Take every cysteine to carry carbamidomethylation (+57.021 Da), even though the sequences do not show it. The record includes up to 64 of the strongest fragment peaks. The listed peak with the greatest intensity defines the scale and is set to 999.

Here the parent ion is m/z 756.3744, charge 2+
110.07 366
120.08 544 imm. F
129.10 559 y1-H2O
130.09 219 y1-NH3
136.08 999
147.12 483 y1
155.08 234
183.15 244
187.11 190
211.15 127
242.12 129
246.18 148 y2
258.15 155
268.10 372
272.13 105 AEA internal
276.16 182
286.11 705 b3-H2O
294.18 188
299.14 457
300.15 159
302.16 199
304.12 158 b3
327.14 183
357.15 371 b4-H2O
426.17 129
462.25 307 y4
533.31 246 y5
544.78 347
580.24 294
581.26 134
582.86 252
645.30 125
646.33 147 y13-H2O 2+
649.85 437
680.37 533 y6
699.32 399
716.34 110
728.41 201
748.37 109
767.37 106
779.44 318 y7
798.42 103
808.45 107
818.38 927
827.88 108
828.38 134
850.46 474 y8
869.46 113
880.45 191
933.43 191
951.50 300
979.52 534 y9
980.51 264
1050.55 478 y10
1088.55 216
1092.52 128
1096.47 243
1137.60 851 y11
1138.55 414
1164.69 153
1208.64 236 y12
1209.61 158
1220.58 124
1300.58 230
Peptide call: DSTASAEAVFASEVK
How sure: 0.99
Mods: none
Intensity explained: 40%
Bonds covered: 11 of 14
Taxon: Homo sapiens
Neutral mass: 1510.734 Da
Order not fixed by the main ion series: D1-T3, S12-E13

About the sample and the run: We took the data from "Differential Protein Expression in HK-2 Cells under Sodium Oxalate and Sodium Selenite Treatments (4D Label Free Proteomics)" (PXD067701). organism=Homo sapiens. The proteins underwent trypsin digestion. Which instrument and fragmentation? Q Exactive and HCD.